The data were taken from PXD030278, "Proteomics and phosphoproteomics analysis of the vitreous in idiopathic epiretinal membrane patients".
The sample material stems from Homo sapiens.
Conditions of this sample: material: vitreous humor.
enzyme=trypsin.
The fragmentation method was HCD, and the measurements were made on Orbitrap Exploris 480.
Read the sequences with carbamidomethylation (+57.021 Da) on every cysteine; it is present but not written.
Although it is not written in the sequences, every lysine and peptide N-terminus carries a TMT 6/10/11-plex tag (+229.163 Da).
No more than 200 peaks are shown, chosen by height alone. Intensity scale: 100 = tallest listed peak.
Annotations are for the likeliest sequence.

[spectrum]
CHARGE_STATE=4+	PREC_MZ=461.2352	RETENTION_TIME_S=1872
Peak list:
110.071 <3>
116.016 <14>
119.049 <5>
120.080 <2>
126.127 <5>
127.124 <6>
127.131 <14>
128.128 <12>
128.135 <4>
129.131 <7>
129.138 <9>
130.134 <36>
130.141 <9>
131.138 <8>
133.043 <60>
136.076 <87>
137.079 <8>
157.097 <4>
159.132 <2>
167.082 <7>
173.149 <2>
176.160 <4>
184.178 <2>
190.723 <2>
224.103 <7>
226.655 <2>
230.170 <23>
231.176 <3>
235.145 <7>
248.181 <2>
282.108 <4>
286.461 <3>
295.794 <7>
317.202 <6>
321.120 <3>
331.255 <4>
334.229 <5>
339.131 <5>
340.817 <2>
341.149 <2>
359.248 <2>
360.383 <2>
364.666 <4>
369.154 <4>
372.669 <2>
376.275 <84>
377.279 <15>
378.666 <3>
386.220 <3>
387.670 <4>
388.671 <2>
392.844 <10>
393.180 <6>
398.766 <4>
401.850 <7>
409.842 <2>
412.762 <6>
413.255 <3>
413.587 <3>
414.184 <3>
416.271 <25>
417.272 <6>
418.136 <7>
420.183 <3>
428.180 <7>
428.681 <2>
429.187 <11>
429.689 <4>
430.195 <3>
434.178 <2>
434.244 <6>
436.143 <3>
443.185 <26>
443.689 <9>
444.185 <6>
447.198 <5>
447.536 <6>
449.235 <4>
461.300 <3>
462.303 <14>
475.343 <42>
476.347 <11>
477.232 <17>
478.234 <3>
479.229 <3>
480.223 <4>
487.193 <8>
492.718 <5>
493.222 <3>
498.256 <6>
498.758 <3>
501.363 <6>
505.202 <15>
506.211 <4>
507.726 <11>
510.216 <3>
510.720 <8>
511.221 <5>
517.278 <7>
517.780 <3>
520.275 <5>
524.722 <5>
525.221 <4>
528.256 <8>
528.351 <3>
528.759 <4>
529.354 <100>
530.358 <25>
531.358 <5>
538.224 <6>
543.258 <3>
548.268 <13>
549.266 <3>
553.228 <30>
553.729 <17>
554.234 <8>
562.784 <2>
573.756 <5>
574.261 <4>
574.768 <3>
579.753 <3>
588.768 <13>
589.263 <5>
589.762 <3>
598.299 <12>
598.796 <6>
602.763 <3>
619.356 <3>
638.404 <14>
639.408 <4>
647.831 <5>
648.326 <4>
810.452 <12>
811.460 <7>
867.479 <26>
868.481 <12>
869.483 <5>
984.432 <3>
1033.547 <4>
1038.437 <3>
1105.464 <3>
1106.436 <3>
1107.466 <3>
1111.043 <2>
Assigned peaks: [(376.275, "y(1) +K"), (475.343, "y(2) +V"), (638.404, "y(3) +Y"), (562.784, "y(7)++"), (598.299, "y(8)++ +A"), (647.831, "y(9)++ +V"), (317.202, "b(1) +S"), (477.232, "b(2) +C"), (548.268, "b(3) +A"), (359.248, "y(1)-NH3"), (449.235, "a(2)"), (520.275, "a(3)"), (133.043, "imm(C(cam))"), (136.076, "imm(Y)"), (230.170, "whole tag"), (126.127, "reporter ion"), (127.124, "reporter ion"), (127.131, "reporter ion"), (128.128, "reporter ion"), (128.135, "reporter ion"), (129.131, "reporter ion"), (129.138, "reporter ion"), (130.134, "reporter ion"), (130.141, "reporter ion"), (131.138, "reporter ion"), (137.079, "imm(Y) isotope"), (231.176, "whole tag isotope"), (377.279, "y(1) isotope"), (476.347, "y(2) isotope"), (478.234, "b(2) isotope"), (598.796, "y(8)++ isotope"), (639.408, "y(3) isotope")]
Peptide matches: {"SCAVAEYGVYVK plus a calcium ion in place of two protons (+37.947 Da), site not determined": "90%"}